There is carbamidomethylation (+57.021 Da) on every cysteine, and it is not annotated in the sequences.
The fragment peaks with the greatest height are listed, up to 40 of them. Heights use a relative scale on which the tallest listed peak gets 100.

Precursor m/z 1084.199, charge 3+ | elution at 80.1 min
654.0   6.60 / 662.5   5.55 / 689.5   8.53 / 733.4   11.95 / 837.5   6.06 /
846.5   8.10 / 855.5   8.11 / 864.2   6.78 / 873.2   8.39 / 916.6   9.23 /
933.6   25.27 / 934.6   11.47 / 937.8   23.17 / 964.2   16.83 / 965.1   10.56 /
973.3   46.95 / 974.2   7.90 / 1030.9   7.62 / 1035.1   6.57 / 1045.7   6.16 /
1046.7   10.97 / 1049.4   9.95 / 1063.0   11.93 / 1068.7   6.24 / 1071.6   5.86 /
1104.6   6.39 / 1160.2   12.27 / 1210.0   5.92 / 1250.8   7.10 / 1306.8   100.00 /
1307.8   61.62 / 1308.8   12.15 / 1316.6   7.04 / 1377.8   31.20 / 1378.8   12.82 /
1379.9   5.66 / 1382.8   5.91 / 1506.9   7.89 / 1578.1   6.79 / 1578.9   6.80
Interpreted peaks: no ion series assigned
Peptide candidates: no confident match
Observed mass: 3249.575 Da

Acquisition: Organism(s): Mus musculus. Sample conditions: run type: fraction series; material: brain; extract: whole proteome, in-gel tryptic digest; fraction: 3. enzyme=trypsin. Spectra were recorded on LTQ Orbitrap using CID fragmentation. Fragments were measured at unit resolution, so match them within 0.5 m/z.